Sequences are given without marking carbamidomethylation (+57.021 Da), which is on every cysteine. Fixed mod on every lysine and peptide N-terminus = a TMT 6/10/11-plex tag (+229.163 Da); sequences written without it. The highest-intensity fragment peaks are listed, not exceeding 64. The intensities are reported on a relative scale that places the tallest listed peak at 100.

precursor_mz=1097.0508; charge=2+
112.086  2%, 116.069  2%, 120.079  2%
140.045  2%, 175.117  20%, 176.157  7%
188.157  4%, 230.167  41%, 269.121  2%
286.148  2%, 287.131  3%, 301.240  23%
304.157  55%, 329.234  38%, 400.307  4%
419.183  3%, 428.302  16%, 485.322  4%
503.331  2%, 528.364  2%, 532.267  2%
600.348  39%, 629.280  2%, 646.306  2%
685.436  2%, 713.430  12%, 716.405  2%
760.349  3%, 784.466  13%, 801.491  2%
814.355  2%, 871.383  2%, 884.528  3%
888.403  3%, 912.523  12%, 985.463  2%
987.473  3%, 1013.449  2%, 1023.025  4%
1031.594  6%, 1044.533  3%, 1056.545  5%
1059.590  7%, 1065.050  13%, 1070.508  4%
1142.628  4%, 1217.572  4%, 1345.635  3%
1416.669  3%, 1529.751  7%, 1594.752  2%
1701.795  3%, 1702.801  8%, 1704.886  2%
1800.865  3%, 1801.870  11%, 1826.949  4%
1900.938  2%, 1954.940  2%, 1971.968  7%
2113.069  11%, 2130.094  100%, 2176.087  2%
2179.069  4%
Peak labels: 175.117 y1 +R, 304.157 y2 +E, 419.183 y3 +D, 532.267 y4 +L, 646.306 y5 +N, 760.349 y6 +N, 888.403 y7 +Q, 987.473 y8 +V, 329.234 b1 +V, 428.302 b2 +V, 485.322 b3 +G, 600.348 b4 +D, 713.430 b5 +L, 784.466 b6 +A, 912.523 b7 +Q, 1059.590 b8 +F, 286.148 y2-H2O, 287.131 y2-NH3, 629.280 y5-NH3, 871.383 y7-NH3, 1070.508 y9-CH4SO, 1217.572 y10-CH4SO, 1345.635 y11-CH4SO, 1416.669 y12-CH4SO, 1529.751 y13-CH4SO, 1701.795 y15-CH4SO, 1800.865 y16-CH4SO, 1142.628 b9-CH4SO, 301.240 a1, 400.307 a2, 685.436 a5, 884.528 a7, 1031.594 a8, 1065.050 precursor-CH4SO^2, 112.086 Imm-R-NH3, 120.079 Imm-F, 230.167 cleaved tag
Rank 1: VVGDLAQFM(+15.99)VQNNLDER
Conf.: 99%
Molecular formula: C91[13C]4H154N25[15N]O31S | Calculated mass: 2192.1099 Da | Matched intensity: 65% | Organism: Nematostella vectensis | Order not shown by the fragments: none

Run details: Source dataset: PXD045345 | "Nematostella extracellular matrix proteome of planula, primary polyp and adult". The sample was sourced from Nematostella vectensis. The sample: material: decellularized mesoglea (extracellular matrix). The proteins were cleaved with trypsin. Analysis was carried out on Q Exactive.